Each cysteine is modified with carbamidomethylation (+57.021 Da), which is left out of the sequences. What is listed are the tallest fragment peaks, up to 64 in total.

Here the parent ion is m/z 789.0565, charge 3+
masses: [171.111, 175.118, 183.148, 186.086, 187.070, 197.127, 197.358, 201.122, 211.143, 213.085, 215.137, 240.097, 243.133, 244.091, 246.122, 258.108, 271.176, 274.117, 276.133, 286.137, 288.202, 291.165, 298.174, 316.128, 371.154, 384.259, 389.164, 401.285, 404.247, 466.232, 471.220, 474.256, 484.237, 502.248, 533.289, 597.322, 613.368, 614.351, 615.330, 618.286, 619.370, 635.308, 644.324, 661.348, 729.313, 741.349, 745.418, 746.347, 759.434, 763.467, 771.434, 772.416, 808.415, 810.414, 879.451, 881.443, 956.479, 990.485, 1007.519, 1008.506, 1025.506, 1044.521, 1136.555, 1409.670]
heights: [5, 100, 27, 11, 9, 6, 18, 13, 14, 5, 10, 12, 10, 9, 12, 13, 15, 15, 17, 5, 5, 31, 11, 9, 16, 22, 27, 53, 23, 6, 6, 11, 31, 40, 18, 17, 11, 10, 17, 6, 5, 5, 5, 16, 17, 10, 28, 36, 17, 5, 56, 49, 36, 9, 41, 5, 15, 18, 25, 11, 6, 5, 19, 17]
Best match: VGEGQFQPISWEQAFQEIGSK
P(correct): 99%
Elemental formula: C107H157N27O34
Intensity explained: 33%
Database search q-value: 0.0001
Neutral mass: 2364.148 Da
Fragment annotation: 244.091 (internal-GEG), 286.137 (b3), 291.165 (y3), 298.174 (internal-PIS), 404.247 (y4), 471.220 (b5), 533.289 (y5), 618.286 (b6), 644.324 (y6-NH3), 661.348 (y6), 729.313 (b7-NH3), 741.349 (internal-PISWEQ), 746.347 (b7), 808.415 (y7), 810.414 (y14^2), 879.451 (y8), 956.479 (b9), 990.485 (y9-NH3), 1007.519 (y9), 1025.506 (b10-H2O), 1136.555 (y10), 1409.670 (y12)

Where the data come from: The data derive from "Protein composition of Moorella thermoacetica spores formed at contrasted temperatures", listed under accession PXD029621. In terms of species, the sample is from Moorella thermoacetica ATCC 39073. For digestion, trypsin was used. The instrument in this experiment was Exactive Plus; ions were fragmented by HCD.